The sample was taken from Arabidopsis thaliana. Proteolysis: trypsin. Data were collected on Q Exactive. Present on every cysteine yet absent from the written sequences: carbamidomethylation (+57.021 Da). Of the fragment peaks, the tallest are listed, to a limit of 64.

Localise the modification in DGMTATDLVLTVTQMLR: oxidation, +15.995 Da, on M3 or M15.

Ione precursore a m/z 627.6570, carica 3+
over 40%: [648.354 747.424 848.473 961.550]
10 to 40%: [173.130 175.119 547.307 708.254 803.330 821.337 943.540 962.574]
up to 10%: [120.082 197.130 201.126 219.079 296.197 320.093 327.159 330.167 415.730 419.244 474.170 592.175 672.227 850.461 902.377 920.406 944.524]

With the modification at M3, the peptide reads DGM(+15.99)TATDLVLTVTQMLR. On the basis of y5 at 648.354, y6 at 747.424 and y7 at 848.473, the site that fits is M3, not M15.

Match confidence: 0.99
Peak annotations:
y1	175.119
y3	419.244
y4	547.307
y5	648.354
y6	747.424
y7	848.473
y8	961.550
b3	320.093
b7	708.254
b8	821.337
b9	920.406
y7-H2O 2+	415.730
y8-H2O	943.540
y8-NH3	944.524
b5-H2O	474.170
b8-H2O	803.330
internal-TV-CO	173.130
internal-TV	201.126
internal-TDL	330.167